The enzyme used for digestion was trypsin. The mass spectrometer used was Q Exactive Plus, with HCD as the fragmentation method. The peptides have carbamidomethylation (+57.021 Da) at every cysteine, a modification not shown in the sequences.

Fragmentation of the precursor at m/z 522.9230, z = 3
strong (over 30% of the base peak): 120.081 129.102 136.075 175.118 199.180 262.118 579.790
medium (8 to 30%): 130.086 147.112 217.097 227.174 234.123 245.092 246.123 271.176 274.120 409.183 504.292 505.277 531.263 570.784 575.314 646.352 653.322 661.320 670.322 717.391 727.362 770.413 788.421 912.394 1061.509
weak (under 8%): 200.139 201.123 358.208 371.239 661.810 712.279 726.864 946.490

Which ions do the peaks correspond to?
120.08 is imm. F, 579.79 is y12++, 262.12 is b2, 129.10 is y1-H2O, 770.41 is y8-H2O, 147.11 is y1, 234.12 is a2, 646.35 is y6, 653.32 is y13++, 570.78 is y12-H2O++, 575.31 is y5, 531.26 is y11++, 245.09 is b2-NH3, 1061.51 is y11, 717.39 is y7, 130.09 is y1-NH3, 788.42 is y8, 409.18 is b3, 946.49 is y10

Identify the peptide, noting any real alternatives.
FNFPN(deam)GTAAAGDQKK
Assignment confidence: 0.99
Other possibilities: none close

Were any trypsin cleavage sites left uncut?
1, namely after K14.